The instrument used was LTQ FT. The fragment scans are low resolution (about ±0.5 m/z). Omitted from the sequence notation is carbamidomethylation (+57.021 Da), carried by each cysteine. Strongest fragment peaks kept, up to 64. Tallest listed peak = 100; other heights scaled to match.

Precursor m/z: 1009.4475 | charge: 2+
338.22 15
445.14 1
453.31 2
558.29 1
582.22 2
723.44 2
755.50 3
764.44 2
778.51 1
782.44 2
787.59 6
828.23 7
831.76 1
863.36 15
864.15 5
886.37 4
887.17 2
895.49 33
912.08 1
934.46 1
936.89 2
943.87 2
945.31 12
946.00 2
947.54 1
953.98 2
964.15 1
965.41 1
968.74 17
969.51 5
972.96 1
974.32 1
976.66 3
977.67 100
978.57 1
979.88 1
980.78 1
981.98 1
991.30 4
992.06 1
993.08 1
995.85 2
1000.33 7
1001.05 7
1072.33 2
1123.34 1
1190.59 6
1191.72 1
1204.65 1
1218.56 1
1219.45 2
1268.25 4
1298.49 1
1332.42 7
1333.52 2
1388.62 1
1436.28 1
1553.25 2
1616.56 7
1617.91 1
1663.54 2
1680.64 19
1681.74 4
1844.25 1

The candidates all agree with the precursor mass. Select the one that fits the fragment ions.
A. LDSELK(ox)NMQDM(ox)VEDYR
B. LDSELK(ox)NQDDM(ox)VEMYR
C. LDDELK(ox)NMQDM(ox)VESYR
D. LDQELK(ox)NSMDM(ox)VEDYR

Choice A, LDSELK(ox)NMQDM(ox)VEDYR.

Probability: 99%
Fragment annotation: 895.49 y14(2+) | 1680.64 b14 | 338.22 y2 | 1000.33 precursor-H2O(2+) | 828.23 y6 | 1190.59 b10 | 787.59 y12(2+) | 1681.74 b14+i | 886.37 y14-H2O(2+) | 1663.54 b14-NH3 | 582.22 y4 | 1191.72 b10+i